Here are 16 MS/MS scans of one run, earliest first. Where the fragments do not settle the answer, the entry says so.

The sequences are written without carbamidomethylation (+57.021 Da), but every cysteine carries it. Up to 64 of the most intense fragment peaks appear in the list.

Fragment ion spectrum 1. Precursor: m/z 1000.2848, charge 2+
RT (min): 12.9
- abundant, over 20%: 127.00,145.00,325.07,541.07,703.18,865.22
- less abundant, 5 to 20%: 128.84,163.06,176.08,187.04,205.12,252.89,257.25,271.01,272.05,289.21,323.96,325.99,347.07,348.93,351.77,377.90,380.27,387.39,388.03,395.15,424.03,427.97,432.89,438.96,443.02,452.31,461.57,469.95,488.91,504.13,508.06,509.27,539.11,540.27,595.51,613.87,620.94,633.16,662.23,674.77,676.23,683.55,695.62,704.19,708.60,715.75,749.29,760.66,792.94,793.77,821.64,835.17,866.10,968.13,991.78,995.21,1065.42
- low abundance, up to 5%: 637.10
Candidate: unknown

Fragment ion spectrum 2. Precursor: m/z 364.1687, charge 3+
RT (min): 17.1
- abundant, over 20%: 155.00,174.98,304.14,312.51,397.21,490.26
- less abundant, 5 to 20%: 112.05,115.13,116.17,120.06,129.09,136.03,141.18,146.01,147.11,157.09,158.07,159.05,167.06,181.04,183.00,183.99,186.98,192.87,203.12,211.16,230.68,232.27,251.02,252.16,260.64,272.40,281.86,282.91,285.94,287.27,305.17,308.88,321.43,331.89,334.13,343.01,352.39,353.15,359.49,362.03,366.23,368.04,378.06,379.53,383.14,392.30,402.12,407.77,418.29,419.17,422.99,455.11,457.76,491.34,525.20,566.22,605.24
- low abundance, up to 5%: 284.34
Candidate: no confident match

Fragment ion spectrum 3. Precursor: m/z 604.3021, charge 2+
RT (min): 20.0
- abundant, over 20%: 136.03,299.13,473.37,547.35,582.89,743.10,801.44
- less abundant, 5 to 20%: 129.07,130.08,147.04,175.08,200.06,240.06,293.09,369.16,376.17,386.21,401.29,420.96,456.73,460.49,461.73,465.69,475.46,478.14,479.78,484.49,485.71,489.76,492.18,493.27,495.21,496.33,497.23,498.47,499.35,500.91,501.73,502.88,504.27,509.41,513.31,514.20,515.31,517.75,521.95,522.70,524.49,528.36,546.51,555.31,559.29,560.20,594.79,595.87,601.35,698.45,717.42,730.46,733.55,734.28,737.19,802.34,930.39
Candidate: no peptide assigned

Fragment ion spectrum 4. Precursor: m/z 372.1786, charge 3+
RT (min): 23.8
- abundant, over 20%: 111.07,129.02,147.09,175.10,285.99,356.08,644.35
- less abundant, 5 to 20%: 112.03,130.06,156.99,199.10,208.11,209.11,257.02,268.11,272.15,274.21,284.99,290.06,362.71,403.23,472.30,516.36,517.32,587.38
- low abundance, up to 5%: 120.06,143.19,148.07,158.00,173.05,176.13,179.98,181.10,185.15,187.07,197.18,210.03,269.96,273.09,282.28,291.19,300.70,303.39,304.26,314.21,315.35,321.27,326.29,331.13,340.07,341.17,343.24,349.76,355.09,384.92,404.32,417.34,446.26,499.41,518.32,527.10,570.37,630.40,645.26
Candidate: not identified

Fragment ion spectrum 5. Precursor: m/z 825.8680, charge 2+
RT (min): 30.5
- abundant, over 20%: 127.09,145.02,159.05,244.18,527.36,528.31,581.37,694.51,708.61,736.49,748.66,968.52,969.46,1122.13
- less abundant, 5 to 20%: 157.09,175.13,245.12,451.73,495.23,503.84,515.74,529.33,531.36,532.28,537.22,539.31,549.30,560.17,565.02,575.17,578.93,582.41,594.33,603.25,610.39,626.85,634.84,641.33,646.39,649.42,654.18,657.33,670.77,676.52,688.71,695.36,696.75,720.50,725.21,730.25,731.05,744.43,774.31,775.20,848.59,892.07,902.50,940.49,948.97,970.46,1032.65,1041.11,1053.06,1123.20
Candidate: unknown

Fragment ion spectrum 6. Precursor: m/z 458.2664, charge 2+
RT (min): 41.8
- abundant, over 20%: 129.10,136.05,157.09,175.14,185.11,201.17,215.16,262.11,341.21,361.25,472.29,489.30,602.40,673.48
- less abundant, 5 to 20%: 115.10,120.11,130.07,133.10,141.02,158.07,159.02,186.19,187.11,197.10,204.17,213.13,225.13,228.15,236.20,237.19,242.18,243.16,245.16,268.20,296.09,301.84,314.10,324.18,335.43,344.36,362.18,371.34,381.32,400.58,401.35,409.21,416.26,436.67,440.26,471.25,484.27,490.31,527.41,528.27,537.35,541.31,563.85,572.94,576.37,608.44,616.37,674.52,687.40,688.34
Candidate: ELALQVSR
Match confidence: 95%
Calculated mass: 914.5185 Da
Precursor error: -0.3 ppm
Backbone bonds with an ion: 6 of 7
Assignments: 157.09 (y1-H2O) | 175.14 (y1) | 215.16 (a2) | 225.13 (b2-H2O) | 236.20 (y4-H2O++) | 243.16 (b2) | 245.16 (y2-NH3 or y4++) | 262.11 (y2) | 296.09 (b3-H2O) | 301.84 (y5++) | 314.10 (b3) | 361.25 (y3) | 362.18 (y3 13C) | 409.21 (b4-H2O) | 471.25 (y4-H2O) | 472.29 (y4-NH3) | 489.30 (y4) | 490.31 (y4 13C) | 537.35 (b5-H2O) | 602.40 (y5) | 673.48 (y6) | 674.52 (y6 13C)

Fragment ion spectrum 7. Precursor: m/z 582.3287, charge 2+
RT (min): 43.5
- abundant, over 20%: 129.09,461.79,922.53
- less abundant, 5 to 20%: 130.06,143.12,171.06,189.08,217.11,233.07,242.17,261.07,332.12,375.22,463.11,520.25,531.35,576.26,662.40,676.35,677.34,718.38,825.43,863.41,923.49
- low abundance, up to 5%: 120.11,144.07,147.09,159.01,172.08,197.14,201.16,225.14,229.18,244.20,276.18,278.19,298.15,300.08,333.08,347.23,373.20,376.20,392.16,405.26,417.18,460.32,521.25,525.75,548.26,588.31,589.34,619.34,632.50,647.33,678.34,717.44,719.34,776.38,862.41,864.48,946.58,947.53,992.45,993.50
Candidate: LKPYMALAEK
Match confidence: 99%
Calculated mass: 1162.6420 Da
Precursor error: +0.7 ppm
Backbone bonds with an ion: 8 of 9
Assignments: 129.09 (y1-H2O) | 147.09 (y1) | 225.14 (b2-NH3) | 242.17 (b2) | 276.18 (y2) | 332.12 (y6++) | 347.23 (y3) | 460.32 (y4) | 461.79 (y8++) | 531.35 (y5) | 662.40 (y6) | 676.35 (a6) | 825.43 (y7) | 922.53 (y8) | 923.49 (y8 13C)

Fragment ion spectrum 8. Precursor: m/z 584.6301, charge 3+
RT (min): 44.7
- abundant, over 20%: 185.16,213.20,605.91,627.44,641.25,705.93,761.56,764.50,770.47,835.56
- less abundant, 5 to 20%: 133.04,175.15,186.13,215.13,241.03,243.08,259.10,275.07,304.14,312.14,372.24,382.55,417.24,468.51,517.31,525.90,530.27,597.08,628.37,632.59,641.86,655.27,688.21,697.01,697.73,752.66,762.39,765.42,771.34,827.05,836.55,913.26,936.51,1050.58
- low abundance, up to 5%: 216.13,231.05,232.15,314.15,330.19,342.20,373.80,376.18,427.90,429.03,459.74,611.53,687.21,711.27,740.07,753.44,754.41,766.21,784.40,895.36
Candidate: VMEEASNRAHPLLER
Match confidence: 90%
Calculated mass: 1750.8785 Da
Precursor error: -5.7 ppm
Backbone bonds with an ion: 11 of 14
Protein: Polyphosphate kinase (ppk, A0A7W6JQX6)
Assignments: 175.15 (y1) | 213.20 (b2-H2O) | 304.14 (y2) | 342.20 (b3-H2O) | 372.24 (b7-H2O++) | 417.24 (y3) | 597.08 (y10++) | 627.44 (y5) | 628.37 (y5 13C) | 632.59 (y11++) | 697.01 (y12++) | 752.66 (y13-H2O++) | 761.56 (y13++) | 764.50 (y6) | 765.42 (y6 13C) | 827.05 (y14++) | 835.56 (y7) | 836.55 (y7 13C)

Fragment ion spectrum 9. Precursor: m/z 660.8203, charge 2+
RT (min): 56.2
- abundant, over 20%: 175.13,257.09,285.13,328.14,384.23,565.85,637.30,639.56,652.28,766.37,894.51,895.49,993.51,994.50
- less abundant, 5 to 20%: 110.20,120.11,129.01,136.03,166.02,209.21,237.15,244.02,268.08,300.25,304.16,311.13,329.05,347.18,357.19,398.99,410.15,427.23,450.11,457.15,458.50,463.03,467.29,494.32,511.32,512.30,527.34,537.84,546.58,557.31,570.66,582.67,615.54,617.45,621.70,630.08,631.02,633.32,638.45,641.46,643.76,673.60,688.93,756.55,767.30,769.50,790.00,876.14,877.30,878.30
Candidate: unidentified

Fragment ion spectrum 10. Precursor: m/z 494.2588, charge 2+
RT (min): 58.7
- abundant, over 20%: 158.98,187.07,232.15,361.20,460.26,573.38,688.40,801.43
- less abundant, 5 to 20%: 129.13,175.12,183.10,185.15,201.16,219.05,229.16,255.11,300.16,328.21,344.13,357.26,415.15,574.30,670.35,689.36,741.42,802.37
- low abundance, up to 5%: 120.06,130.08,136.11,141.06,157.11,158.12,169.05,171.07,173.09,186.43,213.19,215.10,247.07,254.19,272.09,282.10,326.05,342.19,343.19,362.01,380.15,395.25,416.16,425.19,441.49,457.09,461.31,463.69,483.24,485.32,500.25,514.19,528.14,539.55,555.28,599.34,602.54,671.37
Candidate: DALDLVEGR
Match confidence: 99%
Calculated mass: 986.5033 Da
Precursor error: -0.2 ppm
Backbone bonds with an ion: 7 of 8
Protein: Ribonuclease D (rnd, A0ABU5LL19)
Assignments: 157.11 (y1-H2O) | 158.98 (a2) | 169.05 (b2-H2O) | 175.12 (y1) | 187.07 (b2) | 215.10 (y2-NH3) | 232.15 (y2) | 272.09 (a3) | 282.10 (b3-H2O) | 300.16 (b3) | 343.19 (y3-H2O) | 344.13 (y3-NH3) | 361.20 (y3) | 362.01 (y3 13C) | 415.15 (b4) | 416.16 (b4 13C) | 460.26 (y4) | 461.31 (y4 13C) | 500.25 (a5) | 555.28 (y5-H2O) | 573.38 (y5) | 574.30 (y5 13C) | 599.34 (a6) | 670.35 (y6-H2O) | 688.40 (y6) | 689.36 (y6 13C) | 801.43 (y7) | 802.37 (y7 13C)

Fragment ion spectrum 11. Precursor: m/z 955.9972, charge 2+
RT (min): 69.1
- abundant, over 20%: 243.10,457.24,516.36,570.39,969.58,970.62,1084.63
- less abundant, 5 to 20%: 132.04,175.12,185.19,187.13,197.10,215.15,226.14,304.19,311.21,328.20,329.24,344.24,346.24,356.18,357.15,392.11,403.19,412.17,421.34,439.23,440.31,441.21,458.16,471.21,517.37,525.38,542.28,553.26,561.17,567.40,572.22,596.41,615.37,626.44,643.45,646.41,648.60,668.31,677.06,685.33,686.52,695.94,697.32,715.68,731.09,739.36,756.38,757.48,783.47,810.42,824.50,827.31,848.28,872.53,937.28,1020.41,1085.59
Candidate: LSNQLEAADPDAAVLVER
Match confidence: 95%
Calculated mass: 1909.9745 Da
Precursor error: +2.8 ppm
Backbone bonds with an ion: 12 of 17
Protein: GTP cyclohydrolase-2 (ribA, A0A147JD91)
Assignments: 175.12 (y1) | 304.19 (y2) | 403.19 (y3) | 516.36 (y4) | 517.37 (y4 13C) | 615.37 (y5) | 668.31 (b6-NH3) | 685.33 (b6) | 686.52 (y6) | 739.36 (b7-NH3) | 756.38 (b7) | 757.48 (y7) | 810.42 (b8-NH3) | 827.31 (b8) | 872.53 (y8) | 969.58 (y9) | 970.62 (y9 13C) | 1084.63 (y10) | 1085.59 (y10 13C)

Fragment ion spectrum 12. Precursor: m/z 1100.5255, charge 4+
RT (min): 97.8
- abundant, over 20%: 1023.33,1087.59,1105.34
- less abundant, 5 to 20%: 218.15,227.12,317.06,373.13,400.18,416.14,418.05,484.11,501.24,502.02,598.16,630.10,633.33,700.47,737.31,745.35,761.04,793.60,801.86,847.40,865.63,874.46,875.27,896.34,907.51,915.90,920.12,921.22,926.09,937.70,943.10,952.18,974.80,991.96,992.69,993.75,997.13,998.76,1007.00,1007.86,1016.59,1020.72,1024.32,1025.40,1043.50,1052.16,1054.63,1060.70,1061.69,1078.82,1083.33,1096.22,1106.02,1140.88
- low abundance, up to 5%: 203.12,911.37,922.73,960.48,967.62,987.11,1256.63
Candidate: SDNTTNETQNDLREETAEAAPEVAVQDRVAELENQLAEAK
Match confidence: 90%
Calculated mass: 4398.0695 Da
Precursor error: +0.8 ppm
Backbone bonds with an ion: 8 of 39
Protein: Protein GrpE (grpE, A0ABU5LU01)
Assignments: 203.12 (b2) | 218.15 (y2) | 317.06 (b3) | 400.18 (y4-H2O) | 418.05 (b4) | 501.24 (b5-H2O) | 737.31 (y20+++) | 874.46 (b15++) | 991.96 (y18++) | 1060.70 (y29+++ or b19++) | 1105.34 (b10)

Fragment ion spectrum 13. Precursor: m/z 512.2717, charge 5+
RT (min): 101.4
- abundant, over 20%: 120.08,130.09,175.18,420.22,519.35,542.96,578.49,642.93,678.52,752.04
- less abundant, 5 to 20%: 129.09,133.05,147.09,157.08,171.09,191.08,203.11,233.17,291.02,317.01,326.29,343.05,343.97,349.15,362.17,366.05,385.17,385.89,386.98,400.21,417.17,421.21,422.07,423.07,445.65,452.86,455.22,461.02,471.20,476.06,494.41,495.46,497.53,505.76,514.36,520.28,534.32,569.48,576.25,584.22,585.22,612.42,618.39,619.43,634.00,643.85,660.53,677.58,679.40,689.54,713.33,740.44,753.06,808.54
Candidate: TTFDHLVQIFAEAGHSRLPVYR
Match confidence: 98%
Calculated mass: 2556.3237 Da
Precursor error: -0.6 ppm
Backbone bonds with an ion: 10 of 21
Assignments: 120.08 (imm(F)) | 157.08 (y1-H2O) | 175.18 (y1) | 203.11 (b2) | 420.22 (y3-NH3) | 452.86 (y12+++) | 514.36 (y8++) | 534.32 (y4) | 542.96 (y9++) | 578.49 (y10++) | 584.22 (b5-H2O) | 634.00 (y11-H2O++) | 642.93 (y11++) | 678.52 (y12++) | 752.04 (y13++) | 808.54 (y14++)

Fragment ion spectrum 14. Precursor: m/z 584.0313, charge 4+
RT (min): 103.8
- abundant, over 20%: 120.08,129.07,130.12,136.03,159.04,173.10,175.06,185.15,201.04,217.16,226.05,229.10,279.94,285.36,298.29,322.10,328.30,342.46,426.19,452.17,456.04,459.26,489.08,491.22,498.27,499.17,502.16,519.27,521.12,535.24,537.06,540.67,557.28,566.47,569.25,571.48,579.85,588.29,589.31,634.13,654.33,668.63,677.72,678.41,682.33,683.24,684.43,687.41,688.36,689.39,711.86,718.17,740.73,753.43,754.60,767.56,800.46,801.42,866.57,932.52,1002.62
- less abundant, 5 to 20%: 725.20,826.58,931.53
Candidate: LSASGWHTASMAMAMIVEHFR
Match confidence: 99%
Calculated mass: 2332.0915 Da
Precursor error: +2.0 ppm
Backbone bonds with an ion: 11 of 20
Protein: MaoC family dehydratase (N4G62_15935, A0ABU5LUA8)
Assignments: 120.08 (imm(F)) | 159.04 (imm(W)) | 173.10 (a2) | 175.06 (y1) | 201.04 (b2) | 322.10 (y2) | 459.26 (y3) | 579.85 (precursor-H2O++++) | 588.29 (y4) | 589.31 (y4 13C) | 668.63 (y11++) | 687.41 (y5) | 688.36 (y5 13C) | 711.86 (y12++ or y19+++) | 767.56 (b15++) | 800.46 (y6) | 801.42 (y6 13C) | 866.57 (y15++) | 931.53 (y7) | 1002.62 (y8)

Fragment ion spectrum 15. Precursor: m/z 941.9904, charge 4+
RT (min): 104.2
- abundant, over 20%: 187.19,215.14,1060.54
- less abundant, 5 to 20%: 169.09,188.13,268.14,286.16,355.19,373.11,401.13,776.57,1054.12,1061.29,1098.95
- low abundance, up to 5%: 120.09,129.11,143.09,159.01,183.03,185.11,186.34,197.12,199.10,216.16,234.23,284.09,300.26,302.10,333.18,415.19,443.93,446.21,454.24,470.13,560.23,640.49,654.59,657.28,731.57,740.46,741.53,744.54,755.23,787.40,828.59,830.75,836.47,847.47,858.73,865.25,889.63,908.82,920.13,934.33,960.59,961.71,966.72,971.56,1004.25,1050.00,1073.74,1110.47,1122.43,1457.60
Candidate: TLADADPAVFAGVAHELEREQTQIELIASENIVSK
Match confidence: 99%
Calculated mass: 3763.9268 Da
Precursor error: +1.5 ppm
Backbone bonds with an ion: 10 of 34
Protein: Serine hydroxymethyltransferase (glyA, A0A7Y7QY00)
Assignments: 120.09 (imm(F)) | 129.11 (y1-H2O) | 187.19 (a2) | 197.12 (b2-H2O) | 215.14 (b2) | 234.23 (y2) | 268.14 (b3-H2O) | 286.16 (b3) | 333.18 (y3) | 401.13 (b4) | 446.21 (y4) | 454.24 (b5-H2O) | 836.47 (b9-H2O) | 847.47 (y8) | 960.59 (y9) | 1060.54 (y29+++) | 1073.74 (y10)

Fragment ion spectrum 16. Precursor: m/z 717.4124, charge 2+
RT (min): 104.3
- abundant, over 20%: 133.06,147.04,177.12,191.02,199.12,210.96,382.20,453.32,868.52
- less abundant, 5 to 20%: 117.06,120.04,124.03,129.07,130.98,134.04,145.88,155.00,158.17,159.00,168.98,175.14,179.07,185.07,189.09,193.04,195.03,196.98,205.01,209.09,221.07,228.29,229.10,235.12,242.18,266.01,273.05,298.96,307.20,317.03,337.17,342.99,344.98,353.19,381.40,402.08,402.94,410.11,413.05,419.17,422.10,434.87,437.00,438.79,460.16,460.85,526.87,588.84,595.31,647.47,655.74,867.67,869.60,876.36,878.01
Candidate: AYFALPEIAAIVR
Match confidence: 45%
Assignments: 120.04 (imm(F)) | 175.14 (y1) | 235.12 (b2) | 382.20 (b3) | 434.87 (y8++) | 453.32 (b4) | 526.87 (y10++) | 868.52 (y8) | 869.60 (y8 13C)

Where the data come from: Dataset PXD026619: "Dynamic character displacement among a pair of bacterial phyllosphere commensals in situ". Species listed for the study: Rhizobium sp. Leaf68 and Sphingomonas sp. Leaf257. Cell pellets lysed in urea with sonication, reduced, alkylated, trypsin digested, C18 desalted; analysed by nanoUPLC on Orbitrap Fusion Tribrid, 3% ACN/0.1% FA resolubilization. The digestion used trypsin. Data were collected with HCD fragmentation on Orbitrap Fusion. Expect fragment mass errors of up to 0.5 m/z.